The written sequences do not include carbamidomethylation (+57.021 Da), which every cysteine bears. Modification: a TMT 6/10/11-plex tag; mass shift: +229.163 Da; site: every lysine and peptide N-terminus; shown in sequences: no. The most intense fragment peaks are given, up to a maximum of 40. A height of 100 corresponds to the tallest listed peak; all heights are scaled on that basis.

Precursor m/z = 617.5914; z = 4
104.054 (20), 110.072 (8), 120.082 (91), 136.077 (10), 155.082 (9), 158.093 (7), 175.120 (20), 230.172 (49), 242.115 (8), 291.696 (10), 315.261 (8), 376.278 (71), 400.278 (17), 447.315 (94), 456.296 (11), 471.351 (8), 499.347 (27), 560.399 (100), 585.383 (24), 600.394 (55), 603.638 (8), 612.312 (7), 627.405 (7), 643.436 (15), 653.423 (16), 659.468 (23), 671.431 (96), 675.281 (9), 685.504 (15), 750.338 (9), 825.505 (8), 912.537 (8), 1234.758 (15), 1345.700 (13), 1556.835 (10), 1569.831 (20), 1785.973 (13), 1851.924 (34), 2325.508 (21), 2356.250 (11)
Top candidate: IGVTAPGSSTNMMANFVLAK
Conf.: high
Next best: none
PTMs: only the fixed ones
Calculated monoisotopic mass: 2466.3380 Da
Precursor error: -0.6 ppm
Intensity explained: 73%
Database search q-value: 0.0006
Fragment assignments:
104.054 20 imm M
110.072 8 unknown
120.082 91 imm F
136.077 10 unknown
155.082 9 internal PG
158.093 7 unknown
175.120 20 unknown
230.172 49 intact tag
242.115 8 internal PGS
291.696 10 unknown
315.261 8 a1
376.278 71 y1
400.278 17 b2
447.315 94 y2
456.296 11 unknown
471.351 8 a3
499.347 27 b3
560.399 100 y3
585.383 24 unknown
600.394 55 b4
603.638 8 unknown
612.312 7 unknown
627.405 7 unknown
643.436 15 a5
653.423 16 b5-H2O
659.468 23 y4
671.431 96 b5
675.281 9 unknown
685.504 15 unknown
750.338 9 unknown
825.505 8 b7
912.537 8 b8
1234.758 15 unknown
1345.700 13 b12
1556.835 10 unknown
1569.831 20 unknown
1785.973 13 unknown
1851.924 34 unknown
2325.508 21 unknown
2356.250 11 unknown

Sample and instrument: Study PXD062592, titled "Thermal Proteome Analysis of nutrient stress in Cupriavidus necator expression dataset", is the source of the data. In terms of species, the sample is from Cupriavidus necator H16. Sample details: strain: H16; material: cells. Proteolysis: trypsin. The measurements were made on Q Exactive. Fragment peaks have been charge-reduced to 1+ wherever their charge could be determined.